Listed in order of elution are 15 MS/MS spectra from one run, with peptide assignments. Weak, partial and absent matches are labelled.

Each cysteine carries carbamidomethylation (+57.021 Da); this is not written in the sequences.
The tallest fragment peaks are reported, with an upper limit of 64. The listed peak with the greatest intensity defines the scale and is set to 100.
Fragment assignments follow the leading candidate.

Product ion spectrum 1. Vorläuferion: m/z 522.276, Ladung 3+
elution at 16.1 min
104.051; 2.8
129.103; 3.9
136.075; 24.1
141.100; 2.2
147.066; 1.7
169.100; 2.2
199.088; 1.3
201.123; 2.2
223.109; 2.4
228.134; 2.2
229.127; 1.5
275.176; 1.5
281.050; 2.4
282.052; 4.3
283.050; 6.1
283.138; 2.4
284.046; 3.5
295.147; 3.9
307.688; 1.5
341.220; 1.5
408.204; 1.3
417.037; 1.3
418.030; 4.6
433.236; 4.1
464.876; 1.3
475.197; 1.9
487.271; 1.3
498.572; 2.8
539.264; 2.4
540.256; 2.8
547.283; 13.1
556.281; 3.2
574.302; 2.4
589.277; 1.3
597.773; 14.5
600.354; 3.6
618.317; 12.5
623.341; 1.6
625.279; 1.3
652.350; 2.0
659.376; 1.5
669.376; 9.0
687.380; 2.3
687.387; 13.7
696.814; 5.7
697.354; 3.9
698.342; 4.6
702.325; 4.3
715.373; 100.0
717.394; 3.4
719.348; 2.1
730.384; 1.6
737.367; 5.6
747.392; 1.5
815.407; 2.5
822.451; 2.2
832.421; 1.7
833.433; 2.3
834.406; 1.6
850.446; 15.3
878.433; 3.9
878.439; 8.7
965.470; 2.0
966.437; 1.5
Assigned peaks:
- Imm-M, 104.051
- y1-18, 129.103
- Imm-Y, 136.075
- internal-IS, 201.123
- internal-LN, 228.134
- y2, 275.176
- internal-LNI, 341.220
- y4, 433.236
- b4, 487.271
- y5, 547.283
- b5, 600.354
- y6, 618.317
- b6-18, 669.376
- b6, 687.387
- y7-17, 698.342
- y7, 715.373
- y13^2, 717.394
- a7, 822.451
- b7-17, 833.433
- b7, 850.446
- y8, 878.439
- y9, 965.470
Call: MKLNISYPANGTQK (confidence 99%)
PTMs: none; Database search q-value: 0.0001

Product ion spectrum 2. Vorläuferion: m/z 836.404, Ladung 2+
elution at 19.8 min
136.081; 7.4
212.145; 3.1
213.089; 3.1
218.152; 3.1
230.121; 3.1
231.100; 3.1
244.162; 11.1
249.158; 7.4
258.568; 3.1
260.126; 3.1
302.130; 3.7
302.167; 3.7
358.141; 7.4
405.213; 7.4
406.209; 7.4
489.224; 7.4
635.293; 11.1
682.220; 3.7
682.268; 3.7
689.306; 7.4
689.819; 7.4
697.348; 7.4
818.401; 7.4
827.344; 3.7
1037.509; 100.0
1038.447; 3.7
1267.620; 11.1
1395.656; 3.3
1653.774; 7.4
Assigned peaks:
- internal-TE-18, 213.089
- internal-TE, 231.100
- a2, 249.158
- b3, 405.213
- b5, 635.293
- y12-17^2, 689.819
- y9, 1037.509
- y11, 1267.620
- y12, 1395.656
Call: LYQTEPSGVYNSWK (confidence 60%)

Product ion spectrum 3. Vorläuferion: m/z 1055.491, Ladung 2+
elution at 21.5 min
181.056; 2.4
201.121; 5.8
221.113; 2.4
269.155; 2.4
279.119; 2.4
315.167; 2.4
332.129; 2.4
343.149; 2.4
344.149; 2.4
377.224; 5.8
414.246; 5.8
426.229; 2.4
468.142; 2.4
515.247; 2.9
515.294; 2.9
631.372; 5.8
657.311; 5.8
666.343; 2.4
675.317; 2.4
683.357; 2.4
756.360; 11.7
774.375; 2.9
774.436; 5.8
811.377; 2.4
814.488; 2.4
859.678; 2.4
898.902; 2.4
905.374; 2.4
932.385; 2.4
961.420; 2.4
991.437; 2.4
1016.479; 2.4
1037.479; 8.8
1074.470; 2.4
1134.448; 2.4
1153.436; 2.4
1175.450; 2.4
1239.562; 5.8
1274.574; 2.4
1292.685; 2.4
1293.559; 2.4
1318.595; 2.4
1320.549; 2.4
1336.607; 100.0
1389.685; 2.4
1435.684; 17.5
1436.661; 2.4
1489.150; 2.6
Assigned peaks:
- b4, 315.167
- b7-18, 657.311
- b7, 675.317
- b8-18, 756.360
- b8, 774.375
- y9, 1037.479
- y11, 1239.562
- y12-18, 1318.595
- y12, 1336.607
- y13, 1435.684
Call: GTGVVTCVPSDSPDDFVTTR (confidence 90%)
PTMs: only the fixed ones; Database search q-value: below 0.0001

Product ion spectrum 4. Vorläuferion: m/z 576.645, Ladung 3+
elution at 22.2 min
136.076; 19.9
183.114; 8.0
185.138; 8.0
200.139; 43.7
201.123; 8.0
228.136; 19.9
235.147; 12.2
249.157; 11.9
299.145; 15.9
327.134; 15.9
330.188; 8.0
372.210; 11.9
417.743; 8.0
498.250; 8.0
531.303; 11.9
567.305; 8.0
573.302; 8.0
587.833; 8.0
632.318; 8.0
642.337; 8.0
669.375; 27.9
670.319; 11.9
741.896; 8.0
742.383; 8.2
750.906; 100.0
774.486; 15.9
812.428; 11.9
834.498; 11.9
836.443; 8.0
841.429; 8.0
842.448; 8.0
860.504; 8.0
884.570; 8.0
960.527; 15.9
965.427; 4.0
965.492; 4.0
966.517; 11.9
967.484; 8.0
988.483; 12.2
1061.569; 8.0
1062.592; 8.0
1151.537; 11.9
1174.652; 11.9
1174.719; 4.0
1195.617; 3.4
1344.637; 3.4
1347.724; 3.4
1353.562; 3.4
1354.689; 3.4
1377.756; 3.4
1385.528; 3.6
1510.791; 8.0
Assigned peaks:
- Imm-Y, 136.076
- internal-SI-18, 183.114
- a2, 200.139
- internal-SI, 201.123
- b2, 228.136
- internal-YY, 327.134
- y10^2, 531.303
- y11^2, 587.833
- y12^2, 669.375
- y13-18^2, 741.896
- y13-17^2, 742.383
- y13^2, 750.906
- y7, 774.486
- y9, 960.527
- y10, 1061.569
- y11, 1174.652
Call: NIYYITGESIKAVEK (confidence 70%); else NIYYITGESLKAVEK (confidence 20%)
Mass alone cannot separate the I and L versions.

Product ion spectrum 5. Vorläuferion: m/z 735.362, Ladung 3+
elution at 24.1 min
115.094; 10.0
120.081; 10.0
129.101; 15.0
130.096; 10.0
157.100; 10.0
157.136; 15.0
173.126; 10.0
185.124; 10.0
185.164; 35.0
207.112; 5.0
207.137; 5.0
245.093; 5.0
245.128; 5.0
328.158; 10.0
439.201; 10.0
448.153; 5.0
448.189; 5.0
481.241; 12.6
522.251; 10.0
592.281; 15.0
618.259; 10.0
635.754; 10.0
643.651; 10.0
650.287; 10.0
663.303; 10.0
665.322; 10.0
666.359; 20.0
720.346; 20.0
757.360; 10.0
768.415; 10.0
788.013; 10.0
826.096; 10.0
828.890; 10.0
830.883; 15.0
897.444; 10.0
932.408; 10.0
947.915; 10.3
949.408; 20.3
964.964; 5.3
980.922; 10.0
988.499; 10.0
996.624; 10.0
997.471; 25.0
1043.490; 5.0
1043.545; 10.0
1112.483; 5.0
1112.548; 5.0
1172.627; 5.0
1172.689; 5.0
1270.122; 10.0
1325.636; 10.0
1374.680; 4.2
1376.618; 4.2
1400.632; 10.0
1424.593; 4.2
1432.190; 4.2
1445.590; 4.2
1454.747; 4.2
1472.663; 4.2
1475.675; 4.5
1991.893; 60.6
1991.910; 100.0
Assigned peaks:
- Imm-F, 120.081
- y1-18, 129.101
- a2, 185.164
- y5, 481.241
- y10^2, 522.251
- internal-PSFM(+15.99)L, 592.281
- y7, 666.359
- y15^2, 757.360
- y16^2, 830.883
- y14, 1400.632
- y19, 1991.910
Call: VIPSFM(+15.99)LQGGDFETGKGYGGK (confidence 90%)
PTMs: oxidation on M6; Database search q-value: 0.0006

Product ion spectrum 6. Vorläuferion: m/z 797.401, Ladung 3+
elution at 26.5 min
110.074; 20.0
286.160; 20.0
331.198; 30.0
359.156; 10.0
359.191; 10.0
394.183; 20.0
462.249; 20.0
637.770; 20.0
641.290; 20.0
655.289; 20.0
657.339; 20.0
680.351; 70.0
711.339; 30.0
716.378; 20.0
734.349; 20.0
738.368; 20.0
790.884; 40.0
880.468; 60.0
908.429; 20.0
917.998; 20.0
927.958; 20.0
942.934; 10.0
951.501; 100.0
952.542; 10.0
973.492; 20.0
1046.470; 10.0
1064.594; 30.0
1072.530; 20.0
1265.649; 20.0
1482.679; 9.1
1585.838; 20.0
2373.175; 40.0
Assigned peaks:
- internal-KET, 359.191
- b3, 394.183
- y3, 462.249
- b12-17^2, 655.289
- y5, 680.351
- b13-18^2, 711.339
- b15-17^2, 790.884
- y7, 880.468
- y8, 951.501
- y9, 1064.594
- y11, 1265.649
Call: QHQQGKETSTNSIASIFAWTR (confidence 90%)
PTMs: none; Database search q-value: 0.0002

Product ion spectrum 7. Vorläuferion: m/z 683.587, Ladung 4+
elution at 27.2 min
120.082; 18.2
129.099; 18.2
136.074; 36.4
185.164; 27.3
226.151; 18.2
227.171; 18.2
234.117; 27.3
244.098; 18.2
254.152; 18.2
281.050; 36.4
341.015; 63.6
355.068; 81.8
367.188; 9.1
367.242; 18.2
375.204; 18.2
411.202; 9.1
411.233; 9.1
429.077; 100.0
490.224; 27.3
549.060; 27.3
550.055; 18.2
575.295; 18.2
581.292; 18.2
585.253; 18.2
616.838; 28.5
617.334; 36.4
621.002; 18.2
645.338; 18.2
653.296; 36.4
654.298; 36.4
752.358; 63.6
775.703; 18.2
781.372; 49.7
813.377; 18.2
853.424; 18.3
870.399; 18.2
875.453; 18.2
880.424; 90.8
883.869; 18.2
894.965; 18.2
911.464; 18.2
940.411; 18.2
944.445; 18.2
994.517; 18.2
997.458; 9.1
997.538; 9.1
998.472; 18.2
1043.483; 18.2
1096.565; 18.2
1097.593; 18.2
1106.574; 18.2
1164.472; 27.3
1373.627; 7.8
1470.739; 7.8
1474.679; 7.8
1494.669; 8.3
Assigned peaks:
- Imm-F, 120.082
- Imm-Y, 136.074
- internal-PGV, 254.152
- y4, 490.224
- y5, 653.296
- y6, 752.358
- b7, 781.372
- b15^2, 813.377
- y7, 880.424
- b8, 944.445
- b9-18, 997.458
- y9, 1106.574
- y13-17, 1470.739
Call: KSETFSTYADNQPGVLIQVYEGER (confidence 90%)
PTMs: none; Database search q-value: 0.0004

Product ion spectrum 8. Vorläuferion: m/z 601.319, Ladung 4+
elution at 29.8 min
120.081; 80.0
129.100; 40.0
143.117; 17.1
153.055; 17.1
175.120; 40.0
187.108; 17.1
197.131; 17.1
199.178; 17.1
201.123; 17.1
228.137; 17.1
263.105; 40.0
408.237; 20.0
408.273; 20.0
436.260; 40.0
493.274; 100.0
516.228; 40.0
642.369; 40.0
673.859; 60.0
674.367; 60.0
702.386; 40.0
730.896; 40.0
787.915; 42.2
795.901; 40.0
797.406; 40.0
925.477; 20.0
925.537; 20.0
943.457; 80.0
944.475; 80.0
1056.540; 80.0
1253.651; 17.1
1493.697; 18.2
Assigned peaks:
- Imm-F, 120.081
- y1, 175.120
- internal-SL, 201.123
- internal-FD, 263.105
- y8^2, 493.274
- y11^2, 673.859
- y11^2 isotope, 674.367
- y13^2, 787.915
- b9-18, 925.477
- b9, 943.457
- b10, 1056.540
Call: KIAESLDADLFDVDITPDLRR (confidence 90%)
PTMs: none; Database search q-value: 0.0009

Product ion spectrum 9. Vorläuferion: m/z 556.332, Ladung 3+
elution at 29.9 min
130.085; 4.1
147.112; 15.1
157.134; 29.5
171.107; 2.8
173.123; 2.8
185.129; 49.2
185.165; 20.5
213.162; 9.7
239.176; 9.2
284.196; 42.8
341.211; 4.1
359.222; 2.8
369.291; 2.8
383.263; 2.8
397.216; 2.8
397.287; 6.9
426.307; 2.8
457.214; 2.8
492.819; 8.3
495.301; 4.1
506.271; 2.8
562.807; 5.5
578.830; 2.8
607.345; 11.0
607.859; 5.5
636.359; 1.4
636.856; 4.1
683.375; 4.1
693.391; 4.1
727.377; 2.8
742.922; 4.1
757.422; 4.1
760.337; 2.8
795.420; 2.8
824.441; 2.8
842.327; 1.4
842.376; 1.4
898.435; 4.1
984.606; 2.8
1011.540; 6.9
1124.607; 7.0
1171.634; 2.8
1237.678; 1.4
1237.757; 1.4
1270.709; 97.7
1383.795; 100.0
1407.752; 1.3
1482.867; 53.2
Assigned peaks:
- y1-17, 130.085
- y1, 147.112
- a2, 157.134
- b2, 185.129
- b3, 284.196
- internal-LVIG, 383.263
- b4, 397.287
- y9^2, 492.819
- y11^2, 578.830
- y12^2, 607.345
- b8, 683.375
- y9, 984.606
- y13, 1270.709
- y14, 1383.795
- y15, 1482.867
Call: ALVIGGGDGGVLREILK (confidence 90%)
PTMs: none; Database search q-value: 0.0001

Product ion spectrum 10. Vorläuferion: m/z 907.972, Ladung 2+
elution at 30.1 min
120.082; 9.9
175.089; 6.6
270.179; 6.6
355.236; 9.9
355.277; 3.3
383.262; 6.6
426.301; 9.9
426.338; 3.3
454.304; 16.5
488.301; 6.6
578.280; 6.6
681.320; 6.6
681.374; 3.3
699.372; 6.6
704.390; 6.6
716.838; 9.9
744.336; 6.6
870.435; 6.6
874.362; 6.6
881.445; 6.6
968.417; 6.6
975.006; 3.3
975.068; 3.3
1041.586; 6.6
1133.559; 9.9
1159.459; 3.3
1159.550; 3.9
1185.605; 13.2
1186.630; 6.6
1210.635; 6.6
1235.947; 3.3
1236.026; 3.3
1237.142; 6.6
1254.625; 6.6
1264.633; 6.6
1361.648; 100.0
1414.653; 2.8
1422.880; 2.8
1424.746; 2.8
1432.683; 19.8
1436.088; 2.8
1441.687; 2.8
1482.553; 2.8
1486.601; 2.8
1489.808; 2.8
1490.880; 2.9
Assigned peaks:
- b3, 270.179
- internal-GLLA, 355.236
- b4, 383.262
- b5, 454.304
- y12^2, 681.320
- y13^2, 716.838
- y10, 1133.559
- y12, 1361.648
- y13-18, 1414.653
- y13, 1432.683
Call: VGLLAPMSSEINDPIMK (confidence 90%)
PTMs: none; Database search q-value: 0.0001

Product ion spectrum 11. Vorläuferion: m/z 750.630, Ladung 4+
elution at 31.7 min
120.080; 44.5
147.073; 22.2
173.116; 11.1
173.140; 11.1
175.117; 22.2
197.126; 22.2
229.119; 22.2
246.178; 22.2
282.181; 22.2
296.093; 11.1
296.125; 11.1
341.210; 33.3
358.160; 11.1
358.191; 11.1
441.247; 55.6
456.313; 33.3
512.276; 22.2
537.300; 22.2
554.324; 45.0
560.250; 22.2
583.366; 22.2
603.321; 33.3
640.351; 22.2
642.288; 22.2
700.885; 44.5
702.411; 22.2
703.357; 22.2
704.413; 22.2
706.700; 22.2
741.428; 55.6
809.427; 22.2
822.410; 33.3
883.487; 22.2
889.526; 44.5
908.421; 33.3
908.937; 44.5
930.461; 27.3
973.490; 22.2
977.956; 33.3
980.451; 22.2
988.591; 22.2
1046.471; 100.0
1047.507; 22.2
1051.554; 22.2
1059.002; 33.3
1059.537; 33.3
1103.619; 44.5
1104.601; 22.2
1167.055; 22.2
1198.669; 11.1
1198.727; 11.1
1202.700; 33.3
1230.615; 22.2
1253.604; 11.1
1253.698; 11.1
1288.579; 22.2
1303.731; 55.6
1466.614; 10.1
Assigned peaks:
- Imm-F, 120.080
- y2, 246.178
- b3, 341.210
- y4, 456.313
- b5-17, 537.300
- b5, 554.324
- y13^2, 822.410
- b8, 883.487
- y15^2, 908.421
- y18^2, 1059.002
- y8, 1059.537
- y20^2, 1167.055
Call: LNINVIDTPGFGDQINNDKCWEPLVK (confidence 90%)
PTMs: only the fixed ones; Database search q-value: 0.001

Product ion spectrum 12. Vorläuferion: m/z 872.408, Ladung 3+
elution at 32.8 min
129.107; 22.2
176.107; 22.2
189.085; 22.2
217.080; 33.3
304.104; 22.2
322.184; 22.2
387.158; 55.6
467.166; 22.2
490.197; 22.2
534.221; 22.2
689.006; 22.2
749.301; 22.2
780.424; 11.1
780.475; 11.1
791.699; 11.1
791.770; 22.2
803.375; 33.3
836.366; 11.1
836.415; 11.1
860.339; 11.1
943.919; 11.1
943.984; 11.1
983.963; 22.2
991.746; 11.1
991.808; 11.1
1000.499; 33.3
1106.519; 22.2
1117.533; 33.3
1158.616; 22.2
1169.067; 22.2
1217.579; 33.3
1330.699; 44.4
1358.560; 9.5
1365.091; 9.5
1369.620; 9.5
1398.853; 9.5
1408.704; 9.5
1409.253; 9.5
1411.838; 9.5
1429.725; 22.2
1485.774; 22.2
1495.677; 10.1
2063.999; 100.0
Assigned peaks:
- a2, 189.085
- b2, 217.080
- y2, 322.184
- b5-18, 534.221
- y6, 803.375
- y17^2, 983.963
- y10, 1217.579
- y12, 1429.725
Call: TDSTFPAGFM(+15.99)DVITLEATNEHFR (confidence 90%)
PTMs: oxidation on M10; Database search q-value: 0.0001

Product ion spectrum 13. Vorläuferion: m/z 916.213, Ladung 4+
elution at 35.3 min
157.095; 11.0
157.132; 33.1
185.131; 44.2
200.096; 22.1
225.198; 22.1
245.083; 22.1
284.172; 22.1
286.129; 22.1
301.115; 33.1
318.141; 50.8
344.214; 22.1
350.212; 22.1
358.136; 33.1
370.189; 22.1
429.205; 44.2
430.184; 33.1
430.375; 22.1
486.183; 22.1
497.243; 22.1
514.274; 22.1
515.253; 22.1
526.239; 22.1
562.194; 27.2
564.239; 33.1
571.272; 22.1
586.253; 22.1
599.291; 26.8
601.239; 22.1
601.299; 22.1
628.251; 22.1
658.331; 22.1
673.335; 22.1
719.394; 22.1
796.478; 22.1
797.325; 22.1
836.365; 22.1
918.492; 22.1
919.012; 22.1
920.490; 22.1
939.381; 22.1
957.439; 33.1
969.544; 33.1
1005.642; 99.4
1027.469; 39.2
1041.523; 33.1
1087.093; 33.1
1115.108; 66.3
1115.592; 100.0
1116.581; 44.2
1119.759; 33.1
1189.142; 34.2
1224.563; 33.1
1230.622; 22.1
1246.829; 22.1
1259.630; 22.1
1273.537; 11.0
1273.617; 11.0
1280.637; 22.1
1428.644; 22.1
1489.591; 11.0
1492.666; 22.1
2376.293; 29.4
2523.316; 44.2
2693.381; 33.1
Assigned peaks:
- a2, 157.132
- b2, 185.131
- y2, 284.172
- b4, 429.205
- y14^2, 796.478
- y16^2, 918.492
- y9, 1005.642
- b11, 1027.469
- y11, 1246.829
Call: ALEDLGAGDQGIM(+15.99)FGYATDETDEKLPLTILLAHK (confidence 60%)

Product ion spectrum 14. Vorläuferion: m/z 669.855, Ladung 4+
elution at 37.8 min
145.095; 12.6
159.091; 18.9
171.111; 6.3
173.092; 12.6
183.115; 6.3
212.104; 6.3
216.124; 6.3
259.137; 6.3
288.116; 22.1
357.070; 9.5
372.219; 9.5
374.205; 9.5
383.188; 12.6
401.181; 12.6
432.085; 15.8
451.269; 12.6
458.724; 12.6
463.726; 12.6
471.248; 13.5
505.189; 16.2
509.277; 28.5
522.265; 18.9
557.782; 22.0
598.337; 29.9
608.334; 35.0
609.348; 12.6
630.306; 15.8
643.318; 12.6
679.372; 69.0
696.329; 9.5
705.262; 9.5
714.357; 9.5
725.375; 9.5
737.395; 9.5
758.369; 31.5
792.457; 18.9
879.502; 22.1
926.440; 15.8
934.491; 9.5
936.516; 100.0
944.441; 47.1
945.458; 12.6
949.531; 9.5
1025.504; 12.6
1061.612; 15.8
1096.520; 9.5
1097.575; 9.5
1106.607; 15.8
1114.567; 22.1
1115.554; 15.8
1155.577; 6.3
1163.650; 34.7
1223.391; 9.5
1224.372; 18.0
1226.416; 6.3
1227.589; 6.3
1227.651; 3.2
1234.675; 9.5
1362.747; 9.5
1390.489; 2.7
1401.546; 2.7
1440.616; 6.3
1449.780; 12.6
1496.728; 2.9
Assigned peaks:
- a2, 145.095
- Imm-W, 159.091
- internal-VA, 171.111
- b2, 173.092
- b3, 288.116
- b4-18, 383.188
- y4, 509.277
- y5, 608.334
- b7, 630.306
- y6, 679.372
- y16^2, 725.375
- b8, 758.369
- y7, 792.457
- y8, 879.502
- b9-18, 926.440
- y9, 936.516
- b9, 944.441
- b10-18, 1025.504
- b11-18, 1096.520
- y11, 1106.607
- b11, 1114.567
- y12, 1163.650
- b12, 1227.651
- y13, 1234.675
- y15, 1362.747
- y16, 1449.780
- b16-17, 1496.728
Call: TADLTAGQWVAISGAAGGLGSLAVQYAK (confidence 99%)
PTMs: none; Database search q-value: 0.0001

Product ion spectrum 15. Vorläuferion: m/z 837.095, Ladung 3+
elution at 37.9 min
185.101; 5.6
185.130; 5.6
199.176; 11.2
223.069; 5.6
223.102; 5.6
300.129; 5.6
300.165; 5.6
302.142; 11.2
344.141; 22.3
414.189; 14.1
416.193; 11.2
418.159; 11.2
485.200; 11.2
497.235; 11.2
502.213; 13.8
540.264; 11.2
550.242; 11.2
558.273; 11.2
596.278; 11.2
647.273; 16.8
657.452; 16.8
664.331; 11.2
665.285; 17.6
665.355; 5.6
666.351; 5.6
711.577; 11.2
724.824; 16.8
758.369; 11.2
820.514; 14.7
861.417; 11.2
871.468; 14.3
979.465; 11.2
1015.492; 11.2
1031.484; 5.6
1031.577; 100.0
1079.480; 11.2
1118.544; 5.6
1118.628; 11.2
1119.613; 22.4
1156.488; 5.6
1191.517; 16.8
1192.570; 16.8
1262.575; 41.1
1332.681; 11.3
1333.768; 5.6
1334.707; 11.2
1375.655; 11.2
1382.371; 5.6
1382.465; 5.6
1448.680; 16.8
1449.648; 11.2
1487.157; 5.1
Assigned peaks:
- b3, 344.141
- b5, 502.213
- b6-18, 647.273
- b6, 665.285
- y9, 1031.577
- y10, 1118.628
- y12, 1332.681
Call: DDLASYLTQAVDVSPDYPVVITK (confidence 90%)
PTMs: none; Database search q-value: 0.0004

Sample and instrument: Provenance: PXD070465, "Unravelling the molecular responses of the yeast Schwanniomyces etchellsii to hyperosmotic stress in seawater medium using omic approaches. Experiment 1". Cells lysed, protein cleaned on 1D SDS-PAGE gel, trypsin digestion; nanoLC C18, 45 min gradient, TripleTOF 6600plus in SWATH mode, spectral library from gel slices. The sample: organism: Schwanniomyces etchellsii; strain: CECT 11406; material: yeast cells. Proteolysis was carried out with trypsin. Measurements were performed with TripleTOF 6600+ as the instrument.